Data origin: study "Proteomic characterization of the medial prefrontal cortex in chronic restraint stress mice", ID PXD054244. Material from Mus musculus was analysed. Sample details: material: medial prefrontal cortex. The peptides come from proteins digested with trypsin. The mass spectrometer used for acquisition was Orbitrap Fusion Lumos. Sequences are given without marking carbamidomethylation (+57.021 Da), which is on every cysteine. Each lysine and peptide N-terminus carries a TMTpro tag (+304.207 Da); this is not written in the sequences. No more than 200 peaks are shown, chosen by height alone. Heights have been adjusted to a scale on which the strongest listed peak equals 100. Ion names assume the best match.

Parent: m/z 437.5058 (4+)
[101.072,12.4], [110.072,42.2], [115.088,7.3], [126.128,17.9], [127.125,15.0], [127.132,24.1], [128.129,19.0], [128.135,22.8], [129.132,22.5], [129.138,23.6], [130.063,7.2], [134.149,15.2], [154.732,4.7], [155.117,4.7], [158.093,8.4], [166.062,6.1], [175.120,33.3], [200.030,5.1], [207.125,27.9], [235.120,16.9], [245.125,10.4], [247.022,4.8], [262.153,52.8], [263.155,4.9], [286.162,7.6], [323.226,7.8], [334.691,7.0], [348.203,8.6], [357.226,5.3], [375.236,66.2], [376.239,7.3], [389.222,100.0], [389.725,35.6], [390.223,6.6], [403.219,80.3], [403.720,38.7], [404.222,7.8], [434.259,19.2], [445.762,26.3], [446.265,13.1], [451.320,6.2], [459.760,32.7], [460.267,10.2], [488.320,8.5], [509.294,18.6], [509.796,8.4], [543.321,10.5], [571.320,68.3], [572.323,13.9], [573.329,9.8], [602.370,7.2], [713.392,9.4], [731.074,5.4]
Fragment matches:
175.120,y1
262.153,y2
375.236,y3
488.320,y4
602.370,y5
434.259,b1
571.320,b2
286.162,b2²⁺
334.691,b3²⁺
403.219,b4²⁺
459.760,b5²⁺
509.294,b6²⁺
158.093,y1-NH3
245.125,y2-NH3
357.226,y3-H2O
713.392,y6-NH3
543.321,a2
207.125,HP-CO internal
235.120,HP internal
348.203,PHI internal
101.072,immonium Q
110.072,immonium H
126.128,tag reporter
127.125,tag reporter
127.132,tag reporter
128.129,tag reporter
128.135,tag reporter
129.132,tag reporter
129.138,tag reporter
134.149,tag reporter
263.155,y2 isotope
376.239,y3 isotope
403.720,b4²⁺ isotope
404.222,b4²⁺ 2nd isotope
509.796,b6²⁺ isotope
572.323,b2 isotope
573.329,b2 2nd isotope
Proposed peptide: EHPHIVQNLLSR, probability 99%
Mods: only the fixed ones
Monoisotopic mass: 1745.9861 Da
Mass error: +4.5 ppm
Bond coverage: 11 of 11
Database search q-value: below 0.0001
Order not fixed by the main ion series: none